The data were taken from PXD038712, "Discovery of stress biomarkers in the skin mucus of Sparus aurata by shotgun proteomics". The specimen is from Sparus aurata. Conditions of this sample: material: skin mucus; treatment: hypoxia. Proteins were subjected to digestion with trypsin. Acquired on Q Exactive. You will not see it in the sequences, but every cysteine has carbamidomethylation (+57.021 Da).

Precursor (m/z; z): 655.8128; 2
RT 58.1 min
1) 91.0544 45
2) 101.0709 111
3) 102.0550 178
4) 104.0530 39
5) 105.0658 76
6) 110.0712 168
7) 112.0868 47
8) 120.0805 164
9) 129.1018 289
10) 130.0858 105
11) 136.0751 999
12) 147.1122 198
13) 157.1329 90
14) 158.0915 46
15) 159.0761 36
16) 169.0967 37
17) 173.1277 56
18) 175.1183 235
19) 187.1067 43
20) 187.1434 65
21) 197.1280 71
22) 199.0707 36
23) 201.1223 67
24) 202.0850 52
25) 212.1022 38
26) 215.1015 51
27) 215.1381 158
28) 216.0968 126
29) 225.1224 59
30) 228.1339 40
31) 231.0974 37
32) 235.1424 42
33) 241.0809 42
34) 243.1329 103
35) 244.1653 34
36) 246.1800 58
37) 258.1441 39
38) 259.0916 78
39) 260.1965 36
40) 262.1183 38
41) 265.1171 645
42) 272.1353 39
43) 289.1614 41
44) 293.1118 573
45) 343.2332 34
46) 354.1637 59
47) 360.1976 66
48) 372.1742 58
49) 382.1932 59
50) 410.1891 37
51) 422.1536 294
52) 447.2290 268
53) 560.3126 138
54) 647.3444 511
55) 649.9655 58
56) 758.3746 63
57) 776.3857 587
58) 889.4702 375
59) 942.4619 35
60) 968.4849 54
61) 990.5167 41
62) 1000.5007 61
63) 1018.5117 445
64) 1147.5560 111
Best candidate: YEELESLSANR
Match probability: 0.99
Modified residues: none
Molecular formula: C55H87N15O22
Precursor error: -3.0 ppm
Bond coverage: 10 of 10
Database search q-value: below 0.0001
From protein: Spectrin beta chain (SPTBN2, A0A671YL46)
Taxon: Sparus aurata
Neutral mass: 1309.611 Da
Order not fixed by the main ion series: none
Fragment assignments:
1) 91.0544 45 <unassigned>
2) 101.0709 111 <unassigned>
3) 102.0550 178 <imm E>
4) 104.0530 39 <unassigned>
5) 105.0658 76 <unassigned>
6) 110.0712 168 <unassigned>
7) 112.0868 47 <imm R-NH3>
8) 120.0805 164 <unassigned>
9) 129.1018 289 <unassigned>
10) 130.0858 105 <unassigned>
11) 136.0751 999 <imm Y>
12) 147.1122 198 <unassigned>
13) 157.1329 90 <unassigned>
14) 158.0915 46 <y_1-NH3>
15) 159.0761 36 <SA internal>
16) 169.0967 37 <unassigned>
17) 173.1277 56 <SL-CO internal>
18) 175.1183 235 <y_1>
19) 187.1067 43 <unassigned>
20) 187.1434 65 <unassigned>
21) 197.1280 71 <unassigned>
22) 199.0707 36 <unassigned>
23) 201.1223 67 <SL internal>
24) 202.0850 52 <unassigned>
25) 212.1022 38 <unassigned>
26) 215.1015 51 <unassigned>
27) 215.1381 158 <EL-CO internal>
28) 216.0968 126 <unassigned>
29) 225.1224 59 <EL-H2O internal>
30) 228.1339 40 <unassigned>
31) 231.0974 37 <EE-CO internal>
32) 235.1424 42 <unassigned>
33) 241.0809 42 <EE-H2O internal>
34) 243.1329 103 <EL internal>
35) 244.1653 34 <unassigned>
36) 246.1800 58 <unassigned>
37) 258.1441 39 <unassigned>
38) 259.0916 78 <EE internal>
39) 260.1965 36 <unassigned>
40) 262.1183 38 <unassigned>
41) 265.1171 645 <a_2>
42) 272.1353 39 <y_2-NH3>
43) 289.1614 41 <y_2>
44) 293.1118 573 <b_2>
45) 343.2332 34 <unassigned>
46) 354.1637 59 <EEL-H2O internal>
47) 360.1976 66 <y_3>
48) 372.1742 58 <EEL internal>
49) 382.1932 59 <unassigned>
50) 410.1891 37 <unassigned>
51) 422.1536 294 <b_3>
52) 447.2290 268 <y_4>
53) 560.3126 138 <y_5>
54) 647.3444 511 <y_6>
55) 649.9655 58 <unassigned>
56) 758.3746 63 <y_7-H2O>
57) 776.3857 587 <y_7>
58) 889.4702 375 <y_8>
59) 942.4619 35 <unassigned>
60) 968.4849 54 <unassigned>
61) 990.5167 41 <unassigned>
62) 1000.5007 61 <y_9-H2O>
63) 1018.5117 445 <y_9>
64) 1147.5560 111 <y_10>